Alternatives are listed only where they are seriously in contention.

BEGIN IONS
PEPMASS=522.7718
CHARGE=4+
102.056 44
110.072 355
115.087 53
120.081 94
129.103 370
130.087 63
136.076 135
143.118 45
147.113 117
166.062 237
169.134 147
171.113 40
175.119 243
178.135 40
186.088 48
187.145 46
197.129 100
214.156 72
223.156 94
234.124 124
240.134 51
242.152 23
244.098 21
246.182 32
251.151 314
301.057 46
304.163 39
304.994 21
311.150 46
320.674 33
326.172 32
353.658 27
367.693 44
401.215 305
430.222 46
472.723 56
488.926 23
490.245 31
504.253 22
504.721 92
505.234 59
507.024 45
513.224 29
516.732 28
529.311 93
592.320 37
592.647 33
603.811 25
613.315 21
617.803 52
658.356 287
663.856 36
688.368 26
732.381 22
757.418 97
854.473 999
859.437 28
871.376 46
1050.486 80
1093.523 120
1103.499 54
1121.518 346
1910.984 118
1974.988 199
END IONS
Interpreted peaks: y1 +R (175.12); y2 +E (304.16); y3 +P (401.22); y4 +K (529.31); y5 +E (658.36); y6 +V (757.42); y7 +P (854.47); y13²⁺ (663.86); y14²⁺ +H (732.38); y17³⁺ +INM(ox) (613.32); y18 +H (1974.99); b2 +IH (251.15); b10 (1050.49); b11 +A (1121.52); b12²⁺ +L (617.80); y5-H2O²⁺ (320.67); y18-CH4SO (1910.98); b10-H2O²⁺ (516.73); b11-H2O (1103.50); a2 (223.16); a11 (1093.52); int. PV-CO (169.13); int. PV (197.13); int. GAL (242.15); int. PVE (326.17); E immonium (102.06); H immonium (110.07)
Interpretation: IHINM(ox)HGSSGALPVEKPER
Confidence: very high
Elemental formula: C89H146N28O28S
Mass error: -0.1 ppm
Bond coverage: 13 of 18
Protein match: Sucrose-6-phosphate hydrolase (sacA, P07819)
Species: Bacillus subtilis

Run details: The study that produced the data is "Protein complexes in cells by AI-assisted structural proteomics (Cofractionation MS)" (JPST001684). Sample origin: Bacillus subtilis subsp. subtilis str. 168. Sample conditions: strain: 168. Proteolysis: trypsin. Recorded on Q Exactive.